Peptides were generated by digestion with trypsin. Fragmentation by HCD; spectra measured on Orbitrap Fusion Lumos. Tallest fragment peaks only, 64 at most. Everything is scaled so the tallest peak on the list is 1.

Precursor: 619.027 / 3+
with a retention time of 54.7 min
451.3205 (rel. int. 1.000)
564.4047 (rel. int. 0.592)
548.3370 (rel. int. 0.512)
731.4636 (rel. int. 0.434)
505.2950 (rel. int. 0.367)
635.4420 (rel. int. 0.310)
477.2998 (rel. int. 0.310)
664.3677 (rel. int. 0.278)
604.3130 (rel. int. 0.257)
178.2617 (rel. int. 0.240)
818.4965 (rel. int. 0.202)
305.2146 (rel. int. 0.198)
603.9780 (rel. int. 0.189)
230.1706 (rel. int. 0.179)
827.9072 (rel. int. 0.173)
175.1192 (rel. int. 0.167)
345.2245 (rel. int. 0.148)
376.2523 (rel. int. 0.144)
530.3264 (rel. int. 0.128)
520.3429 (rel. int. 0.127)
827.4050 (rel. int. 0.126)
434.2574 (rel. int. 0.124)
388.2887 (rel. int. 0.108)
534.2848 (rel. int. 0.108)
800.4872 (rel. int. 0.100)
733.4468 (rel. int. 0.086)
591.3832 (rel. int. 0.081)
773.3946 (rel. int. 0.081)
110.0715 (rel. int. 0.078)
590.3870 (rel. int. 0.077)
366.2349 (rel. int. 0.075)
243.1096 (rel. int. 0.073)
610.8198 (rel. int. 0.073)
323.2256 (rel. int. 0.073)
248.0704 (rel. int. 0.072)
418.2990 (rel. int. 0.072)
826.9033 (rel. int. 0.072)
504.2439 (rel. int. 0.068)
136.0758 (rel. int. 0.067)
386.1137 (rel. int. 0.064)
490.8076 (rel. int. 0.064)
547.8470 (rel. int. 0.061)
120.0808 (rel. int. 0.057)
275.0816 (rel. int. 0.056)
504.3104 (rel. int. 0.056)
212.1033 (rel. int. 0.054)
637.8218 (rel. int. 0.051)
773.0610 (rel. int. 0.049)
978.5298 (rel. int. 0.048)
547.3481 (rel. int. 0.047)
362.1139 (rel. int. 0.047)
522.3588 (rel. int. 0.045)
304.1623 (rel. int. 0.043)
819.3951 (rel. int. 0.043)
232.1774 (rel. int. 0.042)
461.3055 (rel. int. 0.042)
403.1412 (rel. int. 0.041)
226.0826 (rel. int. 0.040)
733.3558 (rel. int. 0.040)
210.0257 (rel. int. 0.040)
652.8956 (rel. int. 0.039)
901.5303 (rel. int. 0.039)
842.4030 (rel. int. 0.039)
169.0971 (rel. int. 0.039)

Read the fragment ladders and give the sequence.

Precursor m/z = 619.027, charge = 3+, neutral mass = 1854.059 Da.

The y-ion series, read from the C-terminus, with a start of 19.018 (water plus a proton):
y1 451.3205: +432.3027 = K(+304.21)
y2 564.4047: +113.0842 = L/I
y3 635.4420: +71.0373 = A
Last y ion to whole peptide (MH+): 1219.62 = a gap, left open

b series, reading in from the N-terminus, initial value a proton (1.007):
b1 434.2574: +433.2501 = E with the terminal +304.21
b2 505.2950: +71.0376 = A
b4 731.4636: +226.1686 = tentatively L/I + L/I
b5 818.4965: +87.0329 = S
b6 978.5298: +160.0333 = C(+57.02)

b 978.5298 plus y 635.4420 differs from the neutral mass plus two protons by 242.10 = a gap that could be N + Q

So far the sequence reads (tmtpro)-EA(226.1686 Da)SC(cam)(242.10 Da)ALK(tmtpro), with masses in place of the unread parts. Each L may be isoleucine.

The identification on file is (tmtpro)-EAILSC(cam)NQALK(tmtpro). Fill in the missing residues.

226.1686 = IL (calculated 226.168)
242.10 = NQ (calculated 242.102)
Total: 1854.053 Da calculated, 1854.059 Da from the precursor.

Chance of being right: 0.99
What each peak is:
* 243.11 = internal-NQ
* 248.07 = internal-SC(cam)
* 275.08 = internal-C(cam)N
* 305.21 = tag ion
* 362.11 = internal-SC(cam)N
* 403.14 = internal-C(cam)NQ
* 434.26 = b(1)
* 451.32 = y(1)
* 477.30 = a(2)
* 505.30 = b(2)
* 564.40 = y(2)
* 590.39 = a(3)
* 635.44 = y(3)
* 731.46 = b(4)
* 800.49 = b(5)-H2O
* 818.50 = b(5)
* 978.53 = b(6)